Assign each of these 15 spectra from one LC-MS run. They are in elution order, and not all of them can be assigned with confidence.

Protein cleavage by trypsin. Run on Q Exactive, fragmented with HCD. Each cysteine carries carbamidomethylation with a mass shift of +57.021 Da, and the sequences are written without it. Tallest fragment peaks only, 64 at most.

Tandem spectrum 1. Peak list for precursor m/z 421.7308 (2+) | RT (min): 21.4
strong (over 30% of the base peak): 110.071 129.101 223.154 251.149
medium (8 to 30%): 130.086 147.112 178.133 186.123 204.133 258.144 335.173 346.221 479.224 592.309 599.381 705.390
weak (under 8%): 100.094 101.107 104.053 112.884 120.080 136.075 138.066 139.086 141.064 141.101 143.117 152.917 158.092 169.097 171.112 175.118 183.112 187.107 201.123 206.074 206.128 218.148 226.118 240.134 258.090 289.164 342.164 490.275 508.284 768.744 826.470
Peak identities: 147.11 y1 +K; 218.15 y2 +A; 479.22 y4 +M[Oxidation]N; 592.31 y5 +I; 705.39 y6 +L; 251.15 b2 +HL; 129.10 y1-H2O; 130.09 y1-NH3; 201.12 y2-NH3; 346.22 b3-H2O; 223.15 a2; 101.11 imm(K); 104.05 imm(M); 110.07 imm(H)
Top hit: HLIM[Oxidation]NAK
Reliability: 90%

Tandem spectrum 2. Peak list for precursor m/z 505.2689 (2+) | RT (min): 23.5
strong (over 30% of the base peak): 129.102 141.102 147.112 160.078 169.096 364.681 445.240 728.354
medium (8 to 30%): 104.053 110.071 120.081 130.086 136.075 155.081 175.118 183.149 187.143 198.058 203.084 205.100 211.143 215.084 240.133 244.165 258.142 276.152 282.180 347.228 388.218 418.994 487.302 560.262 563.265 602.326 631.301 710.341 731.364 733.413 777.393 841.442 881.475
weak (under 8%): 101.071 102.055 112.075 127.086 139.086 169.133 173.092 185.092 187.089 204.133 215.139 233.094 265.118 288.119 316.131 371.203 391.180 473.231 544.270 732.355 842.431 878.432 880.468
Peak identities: none
Top hit: no reliable match

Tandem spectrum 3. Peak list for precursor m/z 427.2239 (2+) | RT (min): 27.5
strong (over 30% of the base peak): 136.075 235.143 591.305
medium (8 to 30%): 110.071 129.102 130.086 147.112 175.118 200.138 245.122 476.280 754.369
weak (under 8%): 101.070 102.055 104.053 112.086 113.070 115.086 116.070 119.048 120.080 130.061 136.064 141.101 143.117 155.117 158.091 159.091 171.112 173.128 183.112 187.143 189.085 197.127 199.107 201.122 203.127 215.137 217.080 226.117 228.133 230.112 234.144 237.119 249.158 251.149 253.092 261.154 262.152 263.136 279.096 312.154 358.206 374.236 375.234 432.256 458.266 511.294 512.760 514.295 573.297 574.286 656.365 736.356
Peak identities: 175.12 y1 +R; 262.15 y2 +S; 375.23 y3 +L; 476.28 y4 +T; 591.31 y5 +D; 754.37 y6 +Y; 263.14 b2 +VY; 158.09 y1-NH3; 245.12 y2-NH3; 358.21 y3-NH3; 458.27 y4-H2O; 573.30 y5-H2O; 736.36 y6-H2O; 574.29 b5-H2O; 235.14 a2; 173.13 internal LS-CO; 183.11 internal LS-H2O; 187.14 internal TL-CO; 189.09 internal DT-CO; 197.13 internal TL-H2O; 201.12 internal LS; 215.14 internal TL; 217.08 internal DT; 279.10 internal YD; 112.09 imm(R-NH3); 136.08 imm(Y)
Top hit: VYDTLSR
Reliability: 95%

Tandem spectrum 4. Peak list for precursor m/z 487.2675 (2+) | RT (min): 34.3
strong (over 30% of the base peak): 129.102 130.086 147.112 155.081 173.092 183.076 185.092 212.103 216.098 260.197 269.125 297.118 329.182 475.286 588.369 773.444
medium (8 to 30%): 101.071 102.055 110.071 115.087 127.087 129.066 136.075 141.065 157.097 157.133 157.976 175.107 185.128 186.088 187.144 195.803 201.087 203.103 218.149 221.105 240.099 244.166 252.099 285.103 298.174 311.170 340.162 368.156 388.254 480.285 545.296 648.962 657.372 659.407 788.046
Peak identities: 147.11 y1 +K; 260.20 y2 +I; 388.25 y3 +Q; 475.29 y4 +S; 588.37 y5 +L; 659.41 y6 +A; 773.44 y8 +GG; 201.09 b2 +EA; 129.10 y1-H2O; 130.09 y1-NH3; 183.08 b2-H2O; 240.10 b3-H2O; 297.12 b4-H2O; 368.16 b5-H2O; 102.06 a1; 173.09 a2; 129.07 internal AG; 157.13 internal AL-CO; 185.13 internal AL; 186.09 internal AGG; 216.10 internal SQ; 311.17 internal LSQ-H2O; 329.18 internal LSQ; 101.07 imm(Q)
Top hit: EAGGALSQIK
Reliability: 99%

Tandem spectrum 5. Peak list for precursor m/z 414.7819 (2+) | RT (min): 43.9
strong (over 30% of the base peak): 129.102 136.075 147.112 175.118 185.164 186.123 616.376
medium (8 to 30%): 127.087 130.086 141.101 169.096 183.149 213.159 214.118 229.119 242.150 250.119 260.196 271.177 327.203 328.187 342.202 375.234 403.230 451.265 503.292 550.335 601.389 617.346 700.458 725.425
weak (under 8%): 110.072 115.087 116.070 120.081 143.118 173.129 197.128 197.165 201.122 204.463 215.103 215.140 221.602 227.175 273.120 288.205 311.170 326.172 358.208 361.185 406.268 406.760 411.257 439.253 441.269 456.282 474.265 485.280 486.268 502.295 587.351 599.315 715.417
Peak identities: 147.11 y1 +K; 260.20 y2 +L; 601.39 y5 +DLL; 700.46 y6 +V; 456.28 b4; 129.10 y1-H2O; 130.09 y1-NH3; 326.17 b3-NH3; 439.25 b4-NH3; 406.27 prec-NH3(2+)
Top hit: KVDLLLK
Reliability: 85%

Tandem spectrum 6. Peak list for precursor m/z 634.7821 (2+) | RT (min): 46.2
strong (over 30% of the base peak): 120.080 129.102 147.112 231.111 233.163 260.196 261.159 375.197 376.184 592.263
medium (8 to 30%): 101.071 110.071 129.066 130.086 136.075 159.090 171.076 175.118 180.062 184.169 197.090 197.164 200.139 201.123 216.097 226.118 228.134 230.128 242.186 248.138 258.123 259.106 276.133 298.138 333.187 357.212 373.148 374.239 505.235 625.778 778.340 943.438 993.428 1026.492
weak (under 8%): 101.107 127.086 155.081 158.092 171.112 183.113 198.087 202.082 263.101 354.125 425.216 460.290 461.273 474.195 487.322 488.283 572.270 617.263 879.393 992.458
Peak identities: none
Top hit: no reliable match

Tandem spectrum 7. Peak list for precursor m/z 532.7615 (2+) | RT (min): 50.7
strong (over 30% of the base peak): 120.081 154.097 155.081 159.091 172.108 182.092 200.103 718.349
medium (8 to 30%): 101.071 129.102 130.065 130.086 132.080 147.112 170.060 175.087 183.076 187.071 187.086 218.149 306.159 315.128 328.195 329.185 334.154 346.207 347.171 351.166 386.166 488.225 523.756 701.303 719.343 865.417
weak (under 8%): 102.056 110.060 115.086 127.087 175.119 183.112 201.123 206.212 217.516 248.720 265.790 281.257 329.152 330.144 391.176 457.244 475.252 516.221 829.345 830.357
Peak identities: 147.11 y1 +K; 218.15 y2 +A; 346.21 y3 +Q; 475.25 y4 +E; 718.35 y6 +WG; 865.42 y7 +F; 200.10 b2 +QA; 347.17 b3 +F; 129.10 y1-H2O; 130.09 y1-NH3; 201.12 y2-NH3; 328.20 y3-H2O; 329.19 y3-NH3; 457.24 y4-H2O; 351.17 y6-NH3(2+); 182.09 b2-H2O; 183.08 b2-NH3; 330.14 b3-NH3; 516.22 b4-NH3; 701.30 b6-H2O; 101.07 a1; 172.11 a2; 523.76 prec-H2O(2+); 187.07 internal GE; 306.16 internal FW-CO; 315.13 internal GEQ; 334.15 internal FW; 386.17 internal GEQA; 391.18 internal FWG; 102.06 imm(E); 120.08 imm(F); 159.09 imm(W)
Top hit: QAFWGEQAK
Reliability: 95%

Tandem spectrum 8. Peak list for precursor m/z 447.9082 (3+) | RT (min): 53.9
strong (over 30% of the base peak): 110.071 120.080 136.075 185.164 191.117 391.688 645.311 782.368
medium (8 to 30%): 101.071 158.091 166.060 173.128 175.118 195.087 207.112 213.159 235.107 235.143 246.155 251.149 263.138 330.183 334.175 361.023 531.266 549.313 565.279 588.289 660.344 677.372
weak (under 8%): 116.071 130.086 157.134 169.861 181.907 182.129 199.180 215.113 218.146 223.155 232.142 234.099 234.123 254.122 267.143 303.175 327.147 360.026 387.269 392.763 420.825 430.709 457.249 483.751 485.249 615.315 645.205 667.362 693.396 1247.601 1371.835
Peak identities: none
Top hit: not identified

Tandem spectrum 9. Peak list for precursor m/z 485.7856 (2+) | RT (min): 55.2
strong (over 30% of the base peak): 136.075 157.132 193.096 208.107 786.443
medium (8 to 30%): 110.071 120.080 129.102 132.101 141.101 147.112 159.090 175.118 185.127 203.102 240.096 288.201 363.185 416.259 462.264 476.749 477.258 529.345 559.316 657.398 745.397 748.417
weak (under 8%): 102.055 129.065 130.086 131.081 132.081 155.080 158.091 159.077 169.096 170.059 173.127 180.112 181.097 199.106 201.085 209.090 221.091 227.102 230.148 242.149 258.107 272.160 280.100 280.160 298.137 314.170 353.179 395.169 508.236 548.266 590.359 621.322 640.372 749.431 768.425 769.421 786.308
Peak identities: 175.12 y1 +R; 288.20 y2 +I; 416.26 y3 +Q; 529.35 y4 +L; 657.40 y5 +Q; 786.44 y6 +E; 185.13 b2 +AI; 314.17 b3 +E; 158.09 y1-NH3; 640.37 y5-NH3; 768.43 y6-H2O; 769.42 y6-NH3; 157.13 a2; 102.06 imm(E)
Top hit: AIEQLQIR
Reliability: 95%

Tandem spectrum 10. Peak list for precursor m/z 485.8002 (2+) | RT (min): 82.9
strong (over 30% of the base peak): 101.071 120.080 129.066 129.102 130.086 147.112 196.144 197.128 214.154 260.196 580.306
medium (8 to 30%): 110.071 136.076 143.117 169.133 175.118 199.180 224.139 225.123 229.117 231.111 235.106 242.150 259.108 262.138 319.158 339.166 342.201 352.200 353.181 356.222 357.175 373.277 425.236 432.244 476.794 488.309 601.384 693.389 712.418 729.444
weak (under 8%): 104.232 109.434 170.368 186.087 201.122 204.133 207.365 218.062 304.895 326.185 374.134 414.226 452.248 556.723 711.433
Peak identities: 147.11 y1 +K; 260.20 y2 +I; 373.28 y3 +I; 488.31 y4 +D; 601.38 y5 +L; 729.44 y6 +Q; 242.15 b2 +QI; 129.10 y1-H2O; 130.09 y1-NH3; 711.43 y6-H2O; 712.42 y6-NH3; 356.22 y6-H2O(2+); 224.14 b2-H2O; 225.12 b2-NH3; 352.20 b3-H2O; 353.18 b3-NH3; 580.31 b5-H2O; 693.39 b6-H2O; 101.07 a1; 214.15 a2; 476.79 prec-H2O(2+); 201.12 internal LD-CO; 229.12 internal LD; 342.20 internal LDI; 357.18 internal QLD
Top hit: QIQLDIIK
Reliability: 98%

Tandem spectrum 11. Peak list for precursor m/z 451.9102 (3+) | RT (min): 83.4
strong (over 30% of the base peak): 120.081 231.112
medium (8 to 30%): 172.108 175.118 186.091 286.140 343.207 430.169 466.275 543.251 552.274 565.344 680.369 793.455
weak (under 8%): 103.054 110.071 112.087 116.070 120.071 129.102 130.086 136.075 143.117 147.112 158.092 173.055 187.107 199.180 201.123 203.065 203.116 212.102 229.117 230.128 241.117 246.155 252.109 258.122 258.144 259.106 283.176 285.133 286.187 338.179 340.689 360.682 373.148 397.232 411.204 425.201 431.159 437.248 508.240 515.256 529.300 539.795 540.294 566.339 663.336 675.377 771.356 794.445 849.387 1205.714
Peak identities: none
Top hit: unknown

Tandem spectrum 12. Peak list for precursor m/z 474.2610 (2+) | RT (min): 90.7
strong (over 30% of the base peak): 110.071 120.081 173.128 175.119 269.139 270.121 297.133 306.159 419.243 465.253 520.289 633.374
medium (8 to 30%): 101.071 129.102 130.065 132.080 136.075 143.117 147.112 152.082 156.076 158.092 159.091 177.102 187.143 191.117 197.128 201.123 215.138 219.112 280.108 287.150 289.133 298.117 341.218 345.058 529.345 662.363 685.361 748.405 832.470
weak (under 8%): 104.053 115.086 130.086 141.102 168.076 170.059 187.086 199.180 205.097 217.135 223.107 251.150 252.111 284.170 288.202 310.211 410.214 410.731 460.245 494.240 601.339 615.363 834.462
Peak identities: 175.12 y1 +R; 306.16 y2 +M; 419.24 y3 +I; 520.29 y4 +T; 633.37 y5 +L; 158.09 y1-NH3; 289.13 y2-NH3; 615.36 y5-H2O; 297.13 b2-H2O; 298.12 b2-NH3; 410.21 b3-H2O; 101.07 a1; 287.15 a2; 465.25 prec-H2O(2+); 187.14 internal LT-CO; 197.13 internal LT-H2O; 215.14 internal LT; 104.05 imm(M); 159.09 imm(W)
Top hit: QWLTIMR
Reliability: 95%

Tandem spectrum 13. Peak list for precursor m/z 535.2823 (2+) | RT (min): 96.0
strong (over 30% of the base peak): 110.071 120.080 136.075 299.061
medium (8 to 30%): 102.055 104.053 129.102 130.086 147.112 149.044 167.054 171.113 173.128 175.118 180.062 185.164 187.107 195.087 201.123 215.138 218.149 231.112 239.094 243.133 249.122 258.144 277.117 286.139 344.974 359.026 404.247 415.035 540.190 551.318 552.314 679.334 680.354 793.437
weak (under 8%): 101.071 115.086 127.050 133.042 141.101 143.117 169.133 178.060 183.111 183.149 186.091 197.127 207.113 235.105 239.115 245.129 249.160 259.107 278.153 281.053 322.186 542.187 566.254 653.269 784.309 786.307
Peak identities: 147.11 y1 +K; 218.15 y2 +A; 404.25 y4 +SV; 551.32 y5 +F; 680.35 y6 +E; 793.44 y7 +L; 277.12 b2 +EF; 129.10 y1-H2O; 130.09 y1-NH3; 201.12 y2-NH3; 259.11 b2-H2O; 102.06 a1; 249.12 a2; 258.14 internal SVA; 120.08 imm(F)
Top hit: EFLEFSVAK
Reliability: 95%

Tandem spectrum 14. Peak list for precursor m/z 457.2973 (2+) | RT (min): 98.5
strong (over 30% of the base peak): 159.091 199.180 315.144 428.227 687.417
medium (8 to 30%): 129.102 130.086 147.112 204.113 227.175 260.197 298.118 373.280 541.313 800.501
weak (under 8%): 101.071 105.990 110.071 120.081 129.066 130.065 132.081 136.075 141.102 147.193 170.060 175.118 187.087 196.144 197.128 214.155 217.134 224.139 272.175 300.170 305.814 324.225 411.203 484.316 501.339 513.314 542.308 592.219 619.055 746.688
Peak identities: 147.11 y1 +K; 260.20 y2 +L; 373.28 y3 +L; 800.50 y6 +WQL; 300.17 b2 +LW; 428.23 b3 +Q; 541.31 b4 +L; 129.10 y1-H2O; 130.09 y1-NH3; 411.20 b3-NH3; 272.18 a2; 513.31 a4; 101.07 imm(Q); 159.09 imm(W)
Top hit: LWQLLLK
Reliability: 85%

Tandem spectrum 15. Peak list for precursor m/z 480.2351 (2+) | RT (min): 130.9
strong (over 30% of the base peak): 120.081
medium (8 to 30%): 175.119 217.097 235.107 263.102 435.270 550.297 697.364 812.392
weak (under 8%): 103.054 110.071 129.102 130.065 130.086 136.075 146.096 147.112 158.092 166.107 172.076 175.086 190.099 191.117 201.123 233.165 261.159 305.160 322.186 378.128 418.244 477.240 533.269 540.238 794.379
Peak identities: 175.12 y1 +R; 322.19 y2 +F; 435.27 y3 +I; 550.30 y4 +D; 697.36 y5 +F; 812.39 y6 +D; 263.10 b2 +FD; 158.09 y1-NH3; 305.16 y2-NH3; 418.24 y3-NH3; 533.27 y4-NH3; 794.38 y6-H2O; 235.11 a2; 233.17 internal IF-CO; 261.16 internal IF; 378.13 internal DFD; 120.08 imm(F)
Top hit: FDFDIFR
Reliability: 98%